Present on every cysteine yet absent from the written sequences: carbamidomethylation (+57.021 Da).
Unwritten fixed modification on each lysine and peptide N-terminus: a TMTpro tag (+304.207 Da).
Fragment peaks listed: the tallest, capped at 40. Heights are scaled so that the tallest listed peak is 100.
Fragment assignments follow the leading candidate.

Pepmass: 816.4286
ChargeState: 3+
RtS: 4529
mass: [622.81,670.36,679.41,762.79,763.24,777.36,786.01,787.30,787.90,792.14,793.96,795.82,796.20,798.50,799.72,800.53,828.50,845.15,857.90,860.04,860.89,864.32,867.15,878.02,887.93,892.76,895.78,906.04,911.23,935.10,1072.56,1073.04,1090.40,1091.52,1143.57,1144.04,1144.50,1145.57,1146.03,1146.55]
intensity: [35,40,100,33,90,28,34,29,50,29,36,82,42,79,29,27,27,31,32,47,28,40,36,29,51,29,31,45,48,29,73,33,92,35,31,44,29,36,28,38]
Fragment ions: 792.14 -> y6, 1090.40 -> y9, 679.41 -> b6++, 828.50 -> b9++, 878.02 -> b10++, 1072.56 -> b13++, 1091.52 -> y9 isotope
Suggested sequence: KFWSSLPSNVCNDER
How sure: 90%
Mods: only the fixed ones | Formula: C95[13C]14H169N25[15N]4O32S | Mass error: +3.2 ppm | Cleavages seen: 4 of 14 | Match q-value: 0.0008 | From protein: Glypican-4 (GPC4, G7NRL5) | Position in protein: 398-412 | Protein's organism: Macaca mulatta | Precursor neutral mass: 2446.264 Da | Order taken from the database: K1-L6, P7-N9, C11-D13, E14-R15

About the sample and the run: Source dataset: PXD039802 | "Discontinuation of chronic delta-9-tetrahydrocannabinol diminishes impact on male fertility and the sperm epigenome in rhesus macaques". Species: Macaca mulatta. Conditions of this sample: run type: fraction series; material: seminal fluid; mixed conditions: pre-THC, moderate THC, heavy THC and post-discontinuation samples plus pooled reference. The proteins underwent trypsin digestion. The instrument was Orbitrap Fusion. Fragment masses are of low resolution, good to about 0.5 m/z.